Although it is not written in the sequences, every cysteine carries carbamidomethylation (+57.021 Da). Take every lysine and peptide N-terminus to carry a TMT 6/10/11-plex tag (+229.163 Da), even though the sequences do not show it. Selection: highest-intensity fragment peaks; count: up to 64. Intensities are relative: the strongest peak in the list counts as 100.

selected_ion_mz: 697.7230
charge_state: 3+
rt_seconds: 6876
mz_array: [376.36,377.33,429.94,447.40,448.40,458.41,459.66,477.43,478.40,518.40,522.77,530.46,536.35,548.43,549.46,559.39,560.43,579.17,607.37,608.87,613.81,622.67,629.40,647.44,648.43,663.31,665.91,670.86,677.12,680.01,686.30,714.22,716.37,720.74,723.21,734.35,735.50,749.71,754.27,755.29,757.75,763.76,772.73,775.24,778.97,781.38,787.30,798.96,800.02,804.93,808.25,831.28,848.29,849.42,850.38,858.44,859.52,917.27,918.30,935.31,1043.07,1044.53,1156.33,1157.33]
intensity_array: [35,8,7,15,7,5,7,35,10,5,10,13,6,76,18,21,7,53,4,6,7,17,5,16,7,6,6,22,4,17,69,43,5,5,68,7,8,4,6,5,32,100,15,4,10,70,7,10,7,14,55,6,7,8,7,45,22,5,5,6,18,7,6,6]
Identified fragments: 376.36 y1 +K | 477.43 y2 +T | 548.43 y3 +A | 647.44 y4 +V | 559.39 b3 +SLE | 522.77 b8(2+) | 579.17 b9(2+) +L | 622.67 b10(2+) +S | 723.21 b12(2+) +NS | 772.73 b13(2+) +V | 808.25 b14(2+) +A | 530.46 y3-H2O | 798.96 b14-H2O(2+) | 849.42 b15-H2O(2+) | 858.44 b6 or b15(2+) | 377.33 y1 iso1 | 478.40 y2 iso1 | 549.46 y3 iso1 | 560.43 b3 iso1 | 648.43 y4 iso1
Assignment: SLEPMAGQLSNSVATK (confidence 0.99)
Monoisotopic mass: 2090.1447 Da; Backbone bonds with an ion: 8 of 15; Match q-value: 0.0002; Order not shown by the fragments: S1-E3, P4-Q8, N11-S12

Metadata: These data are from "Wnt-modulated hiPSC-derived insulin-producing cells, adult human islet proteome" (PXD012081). Sample: Homo sapiens. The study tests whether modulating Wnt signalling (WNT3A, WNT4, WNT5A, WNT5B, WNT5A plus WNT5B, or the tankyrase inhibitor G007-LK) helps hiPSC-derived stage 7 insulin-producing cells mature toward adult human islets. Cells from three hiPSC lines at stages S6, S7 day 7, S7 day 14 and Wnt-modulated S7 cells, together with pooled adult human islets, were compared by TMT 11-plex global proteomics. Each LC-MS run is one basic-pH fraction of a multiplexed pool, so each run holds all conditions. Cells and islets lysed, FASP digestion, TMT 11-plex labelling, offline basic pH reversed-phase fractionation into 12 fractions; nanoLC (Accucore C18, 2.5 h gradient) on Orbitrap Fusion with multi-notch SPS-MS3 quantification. Conditions of this sample: run type: fraction series; material: hiPSC-derived pancreatic endocrine cells and adult pancreatic islets (mixed in TMT pool); extract: basic pH reversed-phase peptide fraction. For digestion, trypsin was used. The spectra come from Orbitrap Fusion, and fragmentation was by CID. Expect fragment mass errors of up to 0.5 m/z.